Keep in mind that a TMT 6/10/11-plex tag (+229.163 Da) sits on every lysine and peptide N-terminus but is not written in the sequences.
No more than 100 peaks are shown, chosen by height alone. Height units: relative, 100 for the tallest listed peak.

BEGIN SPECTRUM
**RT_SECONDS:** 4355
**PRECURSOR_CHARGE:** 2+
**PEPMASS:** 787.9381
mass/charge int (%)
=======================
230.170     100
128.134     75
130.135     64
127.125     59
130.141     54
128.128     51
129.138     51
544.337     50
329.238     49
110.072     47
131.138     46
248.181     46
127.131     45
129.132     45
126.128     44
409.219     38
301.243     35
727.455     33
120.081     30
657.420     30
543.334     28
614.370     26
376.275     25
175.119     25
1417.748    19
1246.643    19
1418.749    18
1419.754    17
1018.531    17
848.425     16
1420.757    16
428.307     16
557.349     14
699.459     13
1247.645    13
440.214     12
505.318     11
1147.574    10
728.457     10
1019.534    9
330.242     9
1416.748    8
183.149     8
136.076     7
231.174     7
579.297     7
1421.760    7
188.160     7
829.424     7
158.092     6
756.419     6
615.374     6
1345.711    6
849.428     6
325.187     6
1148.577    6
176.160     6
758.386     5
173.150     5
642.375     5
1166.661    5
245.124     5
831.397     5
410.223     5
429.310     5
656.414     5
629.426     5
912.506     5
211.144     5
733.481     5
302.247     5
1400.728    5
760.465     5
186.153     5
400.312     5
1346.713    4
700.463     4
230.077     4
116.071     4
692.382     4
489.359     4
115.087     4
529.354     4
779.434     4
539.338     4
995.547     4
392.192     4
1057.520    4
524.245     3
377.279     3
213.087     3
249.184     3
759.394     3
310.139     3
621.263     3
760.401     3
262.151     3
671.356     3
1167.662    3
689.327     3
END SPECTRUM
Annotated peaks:
m/z 175.119: y1
m/z 262.151: y2
m/z 409.219: y3
m/z 524.245: y4
m/z 848.425: y7
m/z 1018.531: y9
m/z 1147.574: y10
m/z 1246.643: y11
m/z 329.238: b1
m/z 428.307: b2
m/z 557.349: b3
m/z 614.370: b4
m/z 727.455: b5
m/z 1166.661: b9
m/z 158.092: y1-17
m/z 245.124: y2-17
m/z 392.192: y3-17
m/z 621.263: y5-17
m/z 831.397: y7-17
m/z 539.338: b3-18
m/z 301.243: a1
m/z 400.312: a2
m/z 529.354: a3
m/z 699.459: a5
m/z 779.434: p-17(2+)
m/z 325.187: internal-PIN
m/z 440.214: internal-PIND
m/z 120.081: F immonium
m/z 230.170: intact tag
m/z 126.128: tag reporter
m/z 127.125: tag reporter
m/z 127.131: tag reporter
m/z 128.128: tag reporter
m/z 128.134: tag reporter
m/z 129.132: tag reporter
m/z 129.138: tag reporter
m/z 130.135: tag reporter
m/z 130.141: tag reporter
m/z 131.138: tag reporter
m/z 231.174: intact tag M+1
m/z 302.247: a1 M+1
m/z 330.242: b1 M+1
m/z 410.223: y3 M+1
m/z 429.310: b2 M+1
m/z 615.374: b4 M+1
m/z 700.463: a5 M+1
m/z 728.457: b5 M+1
m/z 849.428: y7 M+1
m/z 1019.534: y9 M+1
m/z 1148.577: y10 M+1
m/z 1167.662: b9 M+1
m/z 1247.645: y11 M+1
Best candidate: VVEGLPINDFSR, probability 99%
Chemical formula: C68[13C]4H116N17[15N]O21
Calculated monoisotopic mass: 1573.8667 Da
Precursor error: -3.2 ppm
Explained intensity: 70%
Bond coverage: 9 of 11
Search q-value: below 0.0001
Neutral mass: 1573.862 Da
Residues whose order the peaks leave open: P6-N8

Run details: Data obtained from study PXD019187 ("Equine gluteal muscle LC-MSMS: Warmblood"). The sample is from Equus caballus. Sample details: strain: Warmblood; material: gluteus medius muscle; mixed groups: myofibrillar myopathy and control horses in one TMT10 set; extract: RIPA buffer protein extract, tryptic peptides. Proteolytic enzyme: trypsin. Analysis was carried out on Q Exactive HF.